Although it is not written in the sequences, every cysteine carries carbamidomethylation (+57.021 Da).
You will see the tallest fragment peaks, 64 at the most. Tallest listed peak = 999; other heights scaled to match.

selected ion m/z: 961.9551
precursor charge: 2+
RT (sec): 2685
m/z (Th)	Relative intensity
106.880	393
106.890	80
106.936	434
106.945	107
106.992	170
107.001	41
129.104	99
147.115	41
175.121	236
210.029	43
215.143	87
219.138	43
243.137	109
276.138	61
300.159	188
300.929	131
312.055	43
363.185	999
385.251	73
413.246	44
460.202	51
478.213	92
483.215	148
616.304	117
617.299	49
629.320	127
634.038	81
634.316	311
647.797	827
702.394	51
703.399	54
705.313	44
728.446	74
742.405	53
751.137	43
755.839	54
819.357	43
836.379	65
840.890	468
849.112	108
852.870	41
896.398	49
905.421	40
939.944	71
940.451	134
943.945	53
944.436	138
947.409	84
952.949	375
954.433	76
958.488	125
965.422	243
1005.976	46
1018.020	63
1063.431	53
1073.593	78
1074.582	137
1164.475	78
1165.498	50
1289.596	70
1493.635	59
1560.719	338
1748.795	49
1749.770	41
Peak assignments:
175.121: y1 +R
363.185: y3 +GM
478.213: y4 +D
634.316: y5 +R
836.379: y7 +SD
965.422: y8 +E
483.215: y8^2+
647.797: y11^2+ +LTD
705.313: y12^2+ +D
755.839: y13^2+ +T
840.890: y15^2+ +GI
905.421: y16^2+ +E
243.137: b2 +IE
300.159: b3 +G
413.246: b4 +I
629.320: b6 +TD
742.405: b7 +L
958.488: b9 +TD
1289.596: b12 +ESD
1560.719: b14 +RD
1748.795: b16 +GM
460.202: y4-18
616.304: y5-18
617.299: y5-17
819.357: y7-17
947.409: y8-18
1063.431: y9-17
1164.475: y10-17
1493.635: y13-17
896.398: y16-18^2+
215.143: a2
385.251: a4
952.949: precursor-18^2+
Assignment: IEGITDLTDESDRDGMR
Estimated confidence: confident
Formula: C76H127N23O33S
Monoisotopic mass: 1921.8687 Da
Source protein: DNA gyrase subunit A (gyrA, A0A2R8A4Q2)
Position in protein: 286-302

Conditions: The sample was digested using trypsin. Instrument: Q Exactive HF-X; fragmentation: HCD.